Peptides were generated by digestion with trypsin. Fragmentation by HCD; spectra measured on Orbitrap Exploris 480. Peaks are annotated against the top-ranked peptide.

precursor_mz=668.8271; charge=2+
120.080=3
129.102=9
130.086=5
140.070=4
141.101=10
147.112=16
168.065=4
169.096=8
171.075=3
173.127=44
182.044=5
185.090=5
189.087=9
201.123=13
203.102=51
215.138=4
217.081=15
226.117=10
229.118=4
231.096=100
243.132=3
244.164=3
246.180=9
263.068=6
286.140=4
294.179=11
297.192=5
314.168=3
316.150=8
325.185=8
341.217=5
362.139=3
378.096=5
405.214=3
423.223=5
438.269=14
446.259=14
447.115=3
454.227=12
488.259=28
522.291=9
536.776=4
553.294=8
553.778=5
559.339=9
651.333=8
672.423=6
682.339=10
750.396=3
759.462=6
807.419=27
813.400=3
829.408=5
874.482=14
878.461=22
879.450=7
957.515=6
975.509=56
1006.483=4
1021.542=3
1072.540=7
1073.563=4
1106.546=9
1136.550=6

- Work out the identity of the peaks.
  {"147.11": "y1 +K", "294.18": "y2 +F", "423.22": "y3 +E", "522.29": "y4 +V", "651.33": "y5 +E", "750.40": "y6 +V", "807.42": "y7 +G", "878.46": "y8 +A", "975.51": "y9 +P", "488.26": "y9^2+", "1106.55": "y10 +M", "553.78": "y10^2+", "231.10": "b2 +TE", "362.14": "b3 +M", "129.10": "y1-H2O", "130.09": "y1-NH3", "405.21": "y3-H2O", "203.10": "a2", "141.10": "PA-CO internal", "169.10": "PA internal", "201.12": "VE-CO internal", "226.12": "PAG internal", "229.12": "VE internal", "286.14": "GVE internal", "325.19": "PAGV internal", "454.23": "PAGVE internal", "553.29": "PAGVEV internal", "120.08": "Imm-F"}

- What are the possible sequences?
  TEMPAGVEVEFK
Posterior probability: 90%
Other contenders: none close

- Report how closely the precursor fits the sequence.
  Error +1.2 ppm vs. calculated m/z 668.8263.

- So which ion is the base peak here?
  The peak at m/z 231.096 is assigned to b2, which represents the first 2 residues (TE), charge 1+.